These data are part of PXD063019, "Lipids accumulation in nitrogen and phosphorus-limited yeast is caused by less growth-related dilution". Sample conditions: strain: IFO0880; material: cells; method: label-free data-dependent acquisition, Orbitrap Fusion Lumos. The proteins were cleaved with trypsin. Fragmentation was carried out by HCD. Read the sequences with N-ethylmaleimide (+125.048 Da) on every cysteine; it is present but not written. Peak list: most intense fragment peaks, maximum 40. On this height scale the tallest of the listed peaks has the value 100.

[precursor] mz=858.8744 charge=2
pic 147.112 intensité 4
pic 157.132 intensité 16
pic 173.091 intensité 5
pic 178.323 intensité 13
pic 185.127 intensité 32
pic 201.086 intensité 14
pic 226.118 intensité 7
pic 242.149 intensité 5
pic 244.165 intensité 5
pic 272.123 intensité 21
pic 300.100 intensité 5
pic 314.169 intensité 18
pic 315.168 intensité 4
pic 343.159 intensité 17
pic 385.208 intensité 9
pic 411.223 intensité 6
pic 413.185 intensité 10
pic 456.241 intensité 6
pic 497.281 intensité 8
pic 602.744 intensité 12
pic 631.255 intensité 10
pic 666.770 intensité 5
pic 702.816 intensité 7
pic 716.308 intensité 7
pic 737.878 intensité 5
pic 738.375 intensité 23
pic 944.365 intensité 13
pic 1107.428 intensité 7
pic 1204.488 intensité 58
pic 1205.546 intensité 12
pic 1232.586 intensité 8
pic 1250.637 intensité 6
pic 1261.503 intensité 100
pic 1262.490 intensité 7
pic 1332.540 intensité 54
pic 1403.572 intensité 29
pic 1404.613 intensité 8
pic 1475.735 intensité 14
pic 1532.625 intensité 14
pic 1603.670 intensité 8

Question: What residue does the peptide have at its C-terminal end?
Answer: Lysine, written K.

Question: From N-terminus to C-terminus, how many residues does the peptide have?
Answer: A total of 13 residues.

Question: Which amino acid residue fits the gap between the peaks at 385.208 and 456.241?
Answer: With a residue mass of 71.037, alanine (A) matches the gap of 71.033.

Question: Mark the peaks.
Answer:
- 147.112: y1
- 157.132: a2
- 173.091: AE-CO internal
- 185.127: b2
- 201.086: AE internal
- 226.118: AGP internal
- 272.123: AEA internal
- 314.169: b3
- 343.159: AEAA internal
- 385.208: b4
- 456.241: b5
- 602.744: y7++
- 631.255: y8++
- 666.770: y9++
- 716.308: y4
- 944.365: y5
- 1107.428: y6
- 1204.488: y7
- 1261.503: y8
- 1332.540: y9
- 1403.572: y10
- 1532.625: y11
- 1603.670: y12

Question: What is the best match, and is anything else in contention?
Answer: IAEAAGPYCCCIK, probability 99%

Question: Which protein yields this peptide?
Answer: Orotidine 5'-phosphate decarboxylase (Rt10032_c03g1524, A0A511KAU7, Rhodotorula toruloides), residues 50 to 62; the same sequence is also encoded elsewhere (other genes: 3).